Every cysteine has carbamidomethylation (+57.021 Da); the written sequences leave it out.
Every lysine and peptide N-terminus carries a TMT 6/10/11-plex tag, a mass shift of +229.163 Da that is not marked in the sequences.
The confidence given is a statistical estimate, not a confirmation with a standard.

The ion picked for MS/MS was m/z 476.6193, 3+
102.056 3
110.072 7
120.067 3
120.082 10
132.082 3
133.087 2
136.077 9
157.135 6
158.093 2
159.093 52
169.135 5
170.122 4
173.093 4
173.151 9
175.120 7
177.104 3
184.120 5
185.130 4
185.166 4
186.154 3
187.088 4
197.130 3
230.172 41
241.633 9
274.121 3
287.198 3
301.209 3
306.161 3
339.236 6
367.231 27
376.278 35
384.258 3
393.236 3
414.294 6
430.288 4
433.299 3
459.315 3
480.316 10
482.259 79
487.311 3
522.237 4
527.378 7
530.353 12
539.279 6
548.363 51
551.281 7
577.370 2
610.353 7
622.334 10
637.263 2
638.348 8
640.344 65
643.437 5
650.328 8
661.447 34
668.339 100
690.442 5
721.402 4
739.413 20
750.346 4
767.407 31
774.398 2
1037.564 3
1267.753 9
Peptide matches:
1. HDWVLATK (confidence 0.99)
Elemental formula: C61[13C]8H108N14[15N]2O16 | Theoretical neutral mass: 1426.8338 Da | Share of listed intensity explained: 76% | Backbone bonds with an ion: 6 of 7 | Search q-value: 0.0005 | Organism: Cupriavidus necator | Order not shown by the fragments: A6-T7
Matched peaks:
110.072 imm. H
157.135 internal LA-28
159.093 imm. W
173.093 internal AT
184.120 b1^2
185.130 internal LA
230.172 intact tag
241.633 b2^2
339.236 a1
367.231 b1
376.278 y1
459.315 y2-18
482.259 b2
530.353 y3-18
548.363 y3
640.344 a3
643.437 y4-18
650.328 b3-18
661.447 y4
668.339 b3
739.413 a4
767.407 b4

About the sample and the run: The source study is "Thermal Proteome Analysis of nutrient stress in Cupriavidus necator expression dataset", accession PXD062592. In terms of species, the sample is from Cupriavidus necator H16. Experimental condition: strain: H16; material: cells. enzyme=trypsin. The instrument used was Q Exactive. Charge deconvolution was applied to those fragments whose charge was readable.